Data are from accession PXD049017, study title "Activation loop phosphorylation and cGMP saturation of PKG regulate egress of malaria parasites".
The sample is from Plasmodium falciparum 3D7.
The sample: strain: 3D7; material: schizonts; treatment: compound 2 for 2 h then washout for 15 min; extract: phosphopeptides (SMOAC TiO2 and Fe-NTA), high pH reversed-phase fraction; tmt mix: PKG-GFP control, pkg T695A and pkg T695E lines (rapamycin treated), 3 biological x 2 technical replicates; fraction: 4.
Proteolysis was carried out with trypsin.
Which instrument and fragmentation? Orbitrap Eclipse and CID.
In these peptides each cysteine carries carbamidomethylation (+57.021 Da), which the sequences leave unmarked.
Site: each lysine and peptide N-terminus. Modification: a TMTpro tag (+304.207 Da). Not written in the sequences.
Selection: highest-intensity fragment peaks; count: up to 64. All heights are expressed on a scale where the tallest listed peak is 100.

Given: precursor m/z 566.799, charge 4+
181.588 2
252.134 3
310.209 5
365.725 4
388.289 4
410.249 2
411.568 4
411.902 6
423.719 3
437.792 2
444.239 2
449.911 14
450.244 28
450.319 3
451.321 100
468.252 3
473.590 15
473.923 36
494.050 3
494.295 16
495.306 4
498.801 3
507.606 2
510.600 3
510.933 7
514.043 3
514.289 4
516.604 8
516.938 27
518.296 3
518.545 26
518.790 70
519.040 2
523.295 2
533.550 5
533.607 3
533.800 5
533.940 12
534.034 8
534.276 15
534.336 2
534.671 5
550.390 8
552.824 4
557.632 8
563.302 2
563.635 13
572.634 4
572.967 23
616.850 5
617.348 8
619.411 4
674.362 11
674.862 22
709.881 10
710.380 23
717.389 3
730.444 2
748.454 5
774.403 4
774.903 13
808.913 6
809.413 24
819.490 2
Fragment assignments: y1 = 451.321, y2 = 550.390, y3 = 717.389, y4²⁺ = 423.719, b2²⁺ = 437.792, b3²⁺ = 495.306, b5²⁺ = 616.850, b5³⁺ = 411.568, b6²⁺ = 674.362, b6³⁺ = 449.911, b7²⁺ = 709.881, b7³⁺ = 473.590, b8²⁺ = 774.403, b8³⁺ = 516.604, y3-H3PO4 = 619.411, y3-H3PO4²⁺ = 310.209, y4-H3PO4 = 748.454, y5-H3PO4 = 819.490, y5-H3PO4²⁺ = 410.249, b9-H3PO4²⁺ = 808.913, b5³⁺ 13C = 411.902
Call: HKDNEDAES(ph)VK (99%)
Mods: phosphorylation on S9; Calculated monoisotopic mass: 2263.1667 Da; Bond coverage: 8 of 10; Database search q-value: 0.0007; Stretches of unproven order: H1-K2, N4-E5